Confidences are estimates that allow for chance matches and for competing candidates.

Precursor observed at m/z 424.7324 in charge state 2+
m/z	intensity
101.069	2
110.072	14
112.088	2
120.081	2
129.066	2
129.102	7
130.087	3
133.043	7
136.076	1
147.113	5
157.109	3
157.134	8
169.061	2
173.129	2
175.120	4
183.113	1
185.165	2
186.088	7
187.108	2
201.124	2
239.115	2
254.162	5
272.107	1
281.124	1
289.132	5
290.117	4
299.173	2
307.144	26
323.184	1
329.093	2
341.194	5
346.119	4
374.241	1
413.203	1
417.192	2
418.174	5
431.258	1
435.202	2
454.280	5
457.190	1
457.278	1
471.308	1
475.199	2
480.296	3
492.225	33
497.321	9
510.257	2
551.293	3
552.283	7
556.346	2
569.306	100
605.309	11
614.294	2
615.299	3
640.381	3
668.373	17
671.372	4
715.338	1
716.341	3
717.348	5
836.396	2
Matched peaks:
y1 +K 147.113
y4 +GGL 374.241
y1-H2O 129.102
y1-NH3 130.087
y5-CH4SO 457.278
y6-CH4SO 556.346
y7-CH4SO 671.372
y7-H2O 717.348
a2 201.124
Peptide candidates: {"LDVM[Oxidation]GGLK": "90%"}
Modifications: oxidation on M4
Elemental formula: C36H65N9O12S
Calculated mass: 847.4473 Da
Precursor error: +3.4 ppm
Cleavages seen: 2 of 7
Source protein: Cytoplasmic filament protein A (HMPREF9195_01618, A0AA87TEN0)
Protein positions: 65-72
Measured neutral mass: 847.450 Da
Stretches of unproven order: L1-M4, G5-L7

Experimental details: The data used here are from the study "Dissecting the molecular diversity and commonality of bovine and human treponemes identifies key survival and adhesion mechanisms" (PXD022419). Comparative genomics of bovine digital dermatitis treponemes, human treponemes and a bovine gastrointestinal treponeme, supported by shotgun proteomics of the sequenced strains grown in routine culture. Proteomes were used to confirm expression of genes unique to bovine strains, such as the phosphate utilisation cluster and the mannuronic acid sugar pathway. Recorded for this sample: material: cell pellet. Enzyme used for proteolysis: trypsin. Instrument | Q Exactive.